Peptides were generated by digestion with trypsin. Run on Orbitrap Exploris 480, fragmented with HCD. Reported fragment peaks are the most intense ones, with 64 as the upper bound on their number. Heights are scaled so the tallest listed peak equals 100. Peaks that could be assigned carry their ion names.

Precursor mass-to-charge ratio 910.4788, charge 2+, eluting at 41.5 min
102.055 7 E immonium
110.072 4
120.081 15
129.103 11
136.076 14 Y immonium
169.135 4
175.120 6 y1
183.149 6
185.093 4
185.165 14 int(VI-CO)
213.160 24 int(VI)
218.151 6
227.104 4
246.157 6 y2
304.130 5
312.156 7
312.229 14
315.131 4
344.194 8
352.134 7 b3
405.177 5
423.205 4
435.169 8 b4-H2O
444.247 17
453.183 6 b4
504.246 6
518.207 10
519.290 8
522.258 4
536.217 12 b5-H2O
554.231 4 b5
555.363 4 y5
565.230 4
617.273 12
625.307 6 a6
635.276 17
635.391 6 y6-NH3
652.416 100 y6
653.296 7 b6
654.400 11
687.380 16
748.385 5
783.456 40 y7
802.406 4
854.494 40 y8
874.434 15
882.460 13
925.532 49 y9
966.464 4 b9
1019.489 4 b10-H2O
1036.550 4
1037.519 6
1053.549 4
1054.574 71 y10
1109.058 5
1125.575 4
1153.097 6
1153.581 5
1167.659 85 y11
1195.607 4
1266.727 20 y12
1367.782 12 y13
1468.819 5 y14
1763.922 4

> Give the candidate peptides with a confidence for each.
MGYTTVIEAAMPPLVAR (0.99)

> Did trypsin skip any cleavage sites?
No site was missed.

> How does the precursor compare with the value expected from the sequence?
A theoretical m/z of 910.4759 puts the error at +3.2 ppm.